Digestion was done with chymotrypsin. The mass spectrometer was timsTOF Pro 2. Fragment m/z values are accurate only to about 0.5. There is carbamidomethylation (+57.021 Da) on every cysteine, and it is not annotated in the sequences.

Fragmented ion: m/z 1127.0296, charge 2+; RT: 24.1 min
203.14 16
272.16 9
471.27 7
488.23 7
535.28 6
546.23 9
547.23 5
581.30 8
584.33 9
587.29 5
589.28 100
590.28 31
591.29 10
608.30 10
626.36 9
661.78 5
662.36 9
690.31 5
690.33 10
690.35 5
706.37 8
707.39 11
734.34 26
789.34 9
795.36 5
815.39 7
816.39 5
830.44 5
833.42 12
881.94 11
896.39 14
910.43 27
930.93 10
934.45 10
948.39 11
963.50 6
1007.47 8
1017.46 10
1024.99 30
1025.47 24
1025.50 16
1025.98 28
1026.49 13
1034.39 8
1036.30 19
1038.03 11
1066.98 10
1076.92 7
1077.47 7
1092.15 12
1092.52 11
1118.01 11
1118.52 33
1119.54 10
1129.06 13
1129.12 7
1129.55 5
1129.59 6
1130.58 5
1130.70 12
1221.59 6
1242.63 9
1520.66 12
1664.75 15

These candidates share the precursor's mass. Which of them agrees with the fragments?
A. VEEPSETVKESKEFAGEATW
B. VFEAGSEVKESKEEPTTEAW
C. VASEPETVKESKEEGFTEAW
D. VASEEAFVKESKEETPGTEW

Option D, VASEEAFVKESKEETPGTEW. Matched fragment ions of the b and y series: 6 for A, 6 for B, 4 for C and 12 for D.

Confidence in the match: 99%
Annotation: 589.28 = y5; 1118.52 = precursor-18(2+); 590.28 = y5 13C; 1024.99 = b19(2+); 734.34 = b7; 1664.75 = b15; 833.42 = b8; 948.39 = y8; 690.33 = y6; 706.37 = a7; 488.23 = a5; 815.39 = b8-18; 1077.47 = y19(2+); 587.29 = b6